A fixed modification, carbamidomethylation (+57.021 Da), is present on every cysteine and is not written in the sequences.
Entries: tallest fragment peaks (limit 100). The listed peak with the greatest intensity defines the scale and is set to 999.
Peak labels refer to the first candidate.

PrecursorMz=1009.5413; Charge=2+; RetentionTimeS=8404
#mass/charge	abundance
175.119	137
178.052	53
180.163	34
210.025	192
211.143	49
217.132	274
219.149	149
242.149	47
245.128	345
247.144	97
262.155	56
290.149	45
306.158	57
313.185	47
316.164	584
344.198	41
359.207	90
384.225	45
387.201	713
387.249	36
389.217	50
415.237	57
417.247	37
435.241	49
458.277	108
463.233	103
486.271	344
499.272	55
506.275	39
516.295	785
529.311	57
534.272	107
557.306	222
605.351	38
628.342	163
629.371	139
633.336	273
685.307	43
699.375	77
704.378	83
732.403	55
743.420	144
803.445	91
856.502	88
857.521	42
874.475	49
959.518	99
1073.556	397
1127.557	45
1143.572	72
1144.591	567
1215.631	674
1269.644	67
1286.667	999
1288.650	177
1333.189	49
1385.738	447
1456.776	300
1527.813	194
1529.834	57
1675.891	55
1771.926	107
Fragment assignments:
y1 +R 175.119
y10 1144.591
b2 +ML 245.128
b3 +A 316.164
b4 +A 387.201
b8 874.475
b15 1675.891
y10-NH3 1127.557
a2 217.132
a4 359.207
Hits: {"MLAARPPHWGPHRAPAPR": 0.90}
Chemical formula: C91H140N32O19S | Monoisotopic mass: 2017.0693 Da | Intensity explained: 27% | Bond coverage: 6 of 17 | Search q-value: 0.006 | From protein: Isoform 3 of Dual specificity tyrosine-phosphorylation-regulated kinase 1B (Dyrk1b, Q9Z188-3) | Position in protein: 1-18 | Species: Mus musculus | Precursor neutral mass: 2017.068 Da | Residues whose order the peaks leave open: M1-L2, R5-H8, W9-P15, A16-P17

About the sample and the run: Species listed for the study: Homo sapiens and Mus musculus. The digest was prepared with trypsin. Instrument of acquisition: Q Exactive.